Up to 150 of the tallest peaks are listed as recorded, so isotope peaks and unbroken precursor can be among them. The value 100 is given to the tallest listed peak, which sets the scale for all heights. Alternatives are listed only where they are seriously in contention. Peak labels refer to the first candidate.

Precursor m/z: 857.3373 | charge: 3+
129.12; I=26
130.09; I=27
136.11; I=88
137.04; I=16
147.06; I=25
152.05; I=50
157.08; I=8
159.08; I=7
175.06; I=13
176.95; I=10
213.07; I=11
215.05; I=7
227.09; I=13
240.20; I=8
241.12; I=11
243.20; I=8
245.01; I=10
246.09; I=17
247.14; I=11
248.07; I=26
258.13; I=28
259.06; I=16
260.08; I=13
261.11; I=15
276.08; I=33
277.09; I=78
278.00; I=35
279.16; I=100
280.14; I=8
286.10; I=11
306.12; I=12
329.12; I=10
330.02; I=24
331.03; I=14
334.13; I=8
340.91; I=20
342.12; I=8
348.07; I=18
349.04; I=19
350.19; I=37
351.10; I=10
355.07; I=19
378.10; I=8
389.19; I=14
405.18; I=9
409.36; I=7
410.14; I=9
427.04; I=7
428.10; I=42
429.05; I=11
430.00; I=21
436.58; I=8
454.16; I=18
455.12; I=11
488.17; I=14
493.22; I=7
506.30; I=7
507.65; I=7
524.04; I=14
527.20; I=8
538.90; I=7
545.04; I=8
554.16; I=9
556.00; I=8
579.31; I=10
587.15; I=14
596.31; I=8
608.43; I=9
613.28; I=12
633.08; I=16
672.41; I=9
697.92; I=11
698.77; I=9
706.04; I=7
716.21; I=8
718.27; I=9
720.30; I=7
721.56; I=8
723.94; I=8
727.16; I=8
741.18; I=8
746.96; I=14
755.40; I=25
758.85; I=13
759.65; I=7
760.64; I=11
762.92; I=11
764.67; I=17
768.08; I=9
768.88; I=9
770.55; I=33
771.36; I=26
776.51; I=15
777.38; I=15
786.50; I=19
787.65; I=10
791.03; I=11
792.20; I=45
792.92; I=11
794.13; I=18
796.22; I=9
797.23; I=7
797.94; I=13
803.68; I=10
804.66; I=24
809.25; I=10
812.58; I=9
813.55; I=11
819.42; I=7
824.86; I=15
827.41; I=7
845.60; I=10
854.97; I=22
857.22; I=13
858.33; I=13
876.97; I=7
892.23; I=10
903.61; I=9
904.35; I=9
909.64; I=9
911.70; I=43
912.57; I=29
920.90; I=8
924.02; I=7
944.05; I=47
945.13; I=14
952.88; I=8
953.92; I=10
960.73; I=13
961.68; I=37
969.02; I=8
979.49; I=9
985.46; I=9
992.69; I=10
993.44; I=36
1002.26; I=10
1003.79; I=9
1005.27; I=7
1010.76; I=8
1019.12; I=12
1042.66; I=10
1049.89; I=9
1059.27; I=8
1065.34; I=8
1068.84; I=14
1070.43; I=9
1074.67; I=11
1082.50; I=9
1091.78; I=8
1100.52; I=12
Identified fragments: 147.06 = y1; 276.08 = y2; 389.19 = y3; 718.27 = y6; 791.03 = y13^2; 876.97 = y15^2; 286.10 = b2; 911.70 = y16-H3PO4^2; 454.16 = b4-H3PO4; 720.30 = b6-H3PO4; 746.96 = b13-H3PO4^2; 129.12 = a1 or y1-H2O; 258.13 = a2 or y2-H2O; 277.09 = b5-H3PO4^2 or b4^2; 488.17 = y4 or b12^3; 824.86 = p-H3PO4^3
Interpretation: RES[Phospho]VVS[Phospho]GDDRAEEDM[Oxidation]DDVLEK (99%)
Theoretical neutral mass: 2568.9928 Da | Precursor error: -1.1 ppm | Share of listed intensity explained: 15% | Neutral mass: 2568.990 Da

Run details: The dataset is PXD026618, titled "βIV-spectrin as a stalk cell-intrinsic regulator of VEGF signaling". organism=Mus musculus. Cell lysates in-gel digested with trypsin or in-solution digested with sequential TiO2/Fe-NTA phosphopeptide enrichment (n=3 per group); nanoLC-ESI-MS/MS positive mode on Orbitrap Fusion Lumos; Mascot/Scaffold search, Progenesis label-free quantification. The sample: material: endothelial cells; extract: phosphopeptide enrichment, TiO2. Measured on Orbitrap Fusion Lumos. MS2 resolution: low (0.5 m/z tolerance).